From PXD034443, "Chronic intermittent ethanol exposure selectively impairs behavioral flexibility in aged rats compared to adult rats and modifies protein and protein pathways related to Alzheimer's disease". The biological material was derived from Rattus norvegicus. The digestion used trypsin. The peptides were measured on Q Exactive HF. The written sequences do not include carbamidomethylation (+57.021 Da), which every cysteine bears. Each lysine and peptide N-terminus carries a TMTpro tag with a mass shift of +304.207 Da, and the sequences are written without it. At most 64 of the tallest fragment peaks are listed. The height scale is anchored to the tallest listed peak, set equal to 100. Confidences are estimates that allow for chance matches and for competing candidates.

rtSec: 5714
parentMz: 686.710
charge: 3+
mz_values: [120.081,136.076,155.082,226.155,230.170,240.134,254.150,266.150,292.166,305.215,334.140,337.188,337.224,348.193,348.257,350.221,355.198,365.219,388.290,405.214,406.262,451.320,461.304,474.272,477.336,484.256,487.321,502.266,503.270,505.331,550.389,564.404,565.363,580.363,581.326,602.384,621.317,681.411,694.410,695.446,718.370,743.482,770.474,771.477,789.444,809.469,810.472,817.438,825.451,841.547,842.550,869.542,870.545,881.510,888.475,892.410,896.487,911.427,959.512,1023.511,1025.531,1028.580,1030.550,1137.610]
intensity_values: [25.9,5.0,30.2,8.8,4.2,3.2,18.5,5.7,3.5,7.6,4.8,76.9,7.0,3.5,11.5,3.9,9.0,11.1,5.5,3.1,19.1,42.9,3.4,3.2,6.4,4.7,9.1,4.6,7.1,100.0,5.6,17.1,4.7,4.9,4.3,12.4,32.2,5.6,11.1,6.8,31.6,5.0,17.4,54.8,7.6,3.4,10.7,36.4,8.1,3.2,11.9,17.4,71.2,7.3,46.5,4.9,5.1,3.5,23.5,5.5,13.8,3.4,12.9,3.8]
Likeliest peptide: SNDPVAAAFADMLK
Probability correct: 0.99
Molecular formula: C79[13C]14H150N18[15N]4O27S; Calculated mass: 2057.1113 Da; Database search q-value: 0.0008; Taxon: Rattus norvegicus
Ions assigned: 888.475: b6, 451.320: y1, 817.438: b5, 621.317: b3, 718.370: b4, 120.081: F immonium, 959.512: b7, 564.404: y2, 1030.550: b8, 810.472: y4, 305.215: cleaved tag, 789.444: a5, 881.510: y5, 695.446: y3, 334.140: int. FAD, 1028.580: y6
Probably mixed in: EFIMAELLQTEK/3 at m/z 687.39, with 580.363: y2, 581.326: b2, 681.411: y3, 694.410: b3, 809.469: y4, 825.451: b4, 896.487: b5, 1025.531: b6